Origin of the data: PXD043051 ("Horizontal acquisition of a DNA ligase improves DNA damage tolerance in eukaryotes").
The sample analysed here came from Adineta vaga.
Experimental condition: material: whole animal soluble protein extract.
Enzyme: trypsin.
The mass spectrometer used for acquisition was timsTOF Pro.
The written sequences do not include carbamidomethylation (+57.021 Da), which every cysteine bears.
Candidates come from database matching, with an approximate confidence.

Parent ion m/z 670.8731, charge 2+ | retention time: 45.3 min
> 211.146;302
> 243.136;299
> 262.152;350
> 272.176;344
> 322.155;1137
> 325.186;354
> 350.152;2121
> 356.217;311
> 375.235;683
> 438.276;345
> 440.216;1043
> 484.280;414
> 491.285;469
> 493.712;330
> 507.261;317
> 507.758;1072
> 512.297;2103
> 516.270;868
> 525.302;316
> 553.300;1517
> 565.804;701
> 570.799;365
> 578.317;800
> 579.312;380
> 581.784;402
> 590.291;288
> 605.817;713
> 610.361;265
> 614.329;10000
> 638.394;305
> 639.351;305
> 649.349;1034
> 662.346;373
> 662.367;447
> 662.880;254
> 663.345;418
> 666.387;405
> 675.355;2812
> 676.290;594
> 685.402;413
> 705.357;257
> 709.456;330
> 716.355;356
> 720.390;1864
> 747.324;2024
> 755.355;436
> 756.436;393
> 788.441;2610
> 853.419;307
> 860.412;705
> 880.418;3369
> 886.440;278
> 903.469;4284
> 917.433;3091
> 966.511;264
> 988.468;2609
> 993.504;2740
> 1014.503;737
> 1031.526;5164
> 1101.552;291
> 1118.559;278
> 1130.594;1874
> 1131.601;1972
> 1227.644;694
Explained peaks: 262.152 = y2; 375.235 = y3; 512.297 = y4; 675.355 = y5; 788.441 = y6; 903.469 = y7; 1031.526 = y8; 516.270 = y8^2+; 1130.594 = y9; 565.804 = y9^2+; 1227.644 = y10; 614.329 = y10^2+; 211.146 = b2; 438.276 = b4; 553.300 = b5; 666.387 = b6; 966.511 = b8; 886.440 = y7-NH3; 1014.503 = y8-NH3; 507.261 = y8-H2O^2+; 507.758 = y8-NH3^2+; 605.817 = y10-NH3^2+; 649.349 = b6-NH3; 525.302 = a5; 638.394 = a6; 662.346 = p-NH3^2+; 325.186 = internal PVQ; 440.216 = internal PVQD; 1131.601 = y9 iso1
Peptide: IPVQDLYHLSR
Posterior probability: 99%
Modifications: none | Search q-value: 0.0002 | Order not fixed by the main ion series: S10-R11
Probably co-isolated: YWLCAASGSSIK, charge 2, m/z 671.83; its peaks: 350.152 = b2; 491.285 = y5; 578.317 = y6; 720.390 = y8; 880.418 = y9; 993.504 = y10